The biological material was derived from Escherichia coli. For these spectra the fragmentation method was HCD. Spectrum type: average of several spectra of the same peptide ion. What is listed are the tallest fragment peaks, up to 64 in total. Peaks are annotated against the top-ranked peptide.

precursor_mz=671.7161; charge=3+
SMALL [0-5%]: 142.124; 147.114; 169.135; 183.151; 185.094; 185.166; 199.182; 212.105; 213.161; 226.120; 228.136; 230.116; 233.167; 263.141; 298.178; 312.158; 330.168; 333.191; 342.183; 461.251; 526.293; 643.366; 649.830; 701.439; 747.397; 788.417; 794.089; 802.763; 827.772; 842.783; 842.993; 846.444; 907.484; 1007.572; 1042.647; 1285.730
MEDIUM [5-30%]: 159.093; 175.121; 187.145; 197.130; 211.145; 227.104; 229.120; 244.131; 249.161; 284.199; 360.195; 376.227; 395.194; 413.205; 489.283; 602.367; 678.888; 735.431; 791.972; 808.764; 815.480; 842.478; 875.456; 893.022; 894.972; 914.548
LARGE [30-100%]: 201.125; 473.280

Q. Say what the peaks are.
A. 175.12 is y1 +R, 333.19 is y3 +AS, 489.28 is y5 +GV, 602.37 is y6 +L, 701.44 is y7 +V, 815.48 is y8 +N, 914.55 is y9 +V, 1042.65 is y10 +K, 1285.73 is y12 +NE, 643.37 is y12(2+), 678.89 is y13(2+) +A, 735.43 is y14(2+) +L, 791.97 is y15(2+) +I, 893.02 is y17(2+) +TT, 229.12 is b2 +DI, 330.17 is b3 +T, 312.16 is b3-H2O, 413.21 is b4-H2O, 526.29 is b5-H2O, 201.13 is a2, 228.14 is int. GVA

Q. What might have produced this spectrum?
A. DITTILANEKVNVLGVASR
P(correct): 99%
Lower-ranked matches: none in contention

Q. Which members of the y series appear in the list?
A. y1, y3, y5, y6, y7, y8, y9, y10, y12, y13, y14, y15 and y17.

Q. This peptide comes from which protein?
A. GTP pyrophosphokinase (relA, P0AG20), residues 682 to 700.